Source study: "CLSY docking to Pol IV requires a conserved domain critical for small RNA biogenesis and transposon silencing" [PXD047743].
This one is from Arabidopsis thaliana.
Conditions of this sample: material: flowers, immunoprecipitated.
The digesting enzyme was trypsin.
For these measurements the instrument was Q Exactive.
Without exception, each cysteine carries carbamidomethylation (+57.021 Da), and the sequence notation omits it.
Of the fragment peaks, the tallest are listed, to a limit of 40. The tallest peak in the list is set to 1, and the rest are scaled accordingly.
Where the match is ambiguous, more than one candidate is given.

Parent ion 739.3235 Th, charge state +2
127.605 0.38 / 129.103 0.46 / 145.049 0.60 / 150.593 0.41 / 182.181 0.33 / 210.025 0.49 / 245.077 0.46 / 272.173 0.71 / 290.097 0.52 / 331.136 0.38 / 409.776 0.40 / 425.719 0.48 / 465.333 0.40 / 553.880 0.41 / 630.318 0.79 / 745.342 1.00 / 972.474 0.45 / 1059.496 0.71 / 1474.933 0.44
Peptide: SSDESQVDSEAAPR
ID confidence: very likely, 90%
PTMs: none
Mass error: -0.3 ppm
Explained intensity: 47%
Bond coverage: 6 of 13
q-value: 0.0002
Protein: Molybdate transporter 2 (MOT2, Q0WP36)
Protein's organism: Arabidopsis thaliana
Peaks accounted for: 245.077 is int DE | 272.173 is y2 | 290.097 is b3 | 630.318 is y6 | 745.342 is y7 | 972.474 is y9 | 1059.496 is y10